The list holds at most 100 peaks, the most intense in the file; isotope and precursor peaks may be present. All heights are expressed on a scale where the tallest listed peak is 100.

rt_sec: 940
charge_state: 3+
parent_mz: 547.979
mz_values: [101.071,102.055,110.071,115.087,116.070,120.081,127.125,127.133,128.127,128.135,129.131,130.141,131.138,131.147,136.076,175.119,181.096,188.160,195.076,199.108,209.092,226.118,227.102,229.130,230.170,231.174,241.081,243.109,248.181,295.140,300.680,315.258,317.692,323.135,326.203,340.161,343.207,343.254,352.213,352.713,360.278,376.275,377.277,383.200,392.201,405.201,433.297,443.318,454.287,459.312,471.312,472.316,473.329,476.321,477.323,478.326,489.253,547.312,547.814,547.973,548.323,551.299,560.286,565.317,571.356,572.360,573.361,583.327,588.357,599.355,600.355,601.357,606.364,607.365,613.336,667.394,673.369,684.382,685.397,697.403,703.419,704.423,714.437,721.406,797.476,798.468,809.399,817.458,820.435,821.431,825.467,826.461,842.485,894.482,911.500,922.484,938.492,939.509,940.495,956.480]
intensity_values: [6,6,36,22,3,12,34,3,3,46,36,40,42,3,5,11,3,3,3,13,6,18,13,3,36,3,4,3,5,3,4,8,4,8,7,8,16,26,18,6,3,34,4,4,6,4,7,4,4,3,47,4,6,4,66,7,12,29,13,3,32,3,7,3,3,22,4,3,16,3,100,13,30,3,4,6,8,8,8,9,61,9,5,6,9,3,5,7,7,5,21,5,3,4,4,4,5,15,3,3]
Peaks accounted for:
376.275,y1 +K[+229.1629]
477.323,y2 +T
606.364,y3 +E
703.419,y4 +P
352.213,y4 2+
817.458,y5 +N
343.254,b1 +[+229.1629]-L
471.312,b2 +Q
600.355,b3 +E
697.403,b4 +P
825.467,b5 +Q
939.509,b6 +N
459.312,y2-H2O
588.357,y3-H2O
343.207,y4-H2O 2+
454.287,b2-NH3
583.327,b3-NH3
922.484,b6-NH3
315.258,a1
443.318,a2
572.360,a3
797.476,a5
199.108,int. EP-CO
209.092,int. EP-H2O
226.118,int. PQ
227.102,int. EP
243.109,int. QN
340.161,int. PQN
101.071,imm. Q
102.055,imm. E
230.170,tag ion
127.125,reporter
127.133,reporter
128.127,reporter
128.135,reporter
129.131,reporter
130.141,reporter
131.138,reporter
131.147,reporter
231.174,tag ion iso1
352.713,y4 2+ iso1
377.277,y1 iso1
472.316,b2 iso1
478.326,y2 iso1
573.361,a3 iso1
601.357,b3 iso1
607.365,y3 iso1
704.423,y4 iso1
Potential peptides:
  [+229.1629]-LQEPQNPETK[+229.1629], 0.99
Mods: a TMT 6/10/11-plex tag on the N-terminus and a TMT 6/10/11-plex tag on K10; Molecular formula: C66[13C]8H122N16[15N]2O23; Matched intensity: 71%; Cleavages seen: 9 of 9; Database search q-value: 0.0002; Species: Gallus gallus

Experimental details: The specimen is from Gallus gallus. Conditions of this sample: strain: specific-pathogen-free chicken; material: bursa of Fabricius; fraction: 5. Digestion: trypsin. MS2 spectra: HCD, acquired on Q Exactive Plus.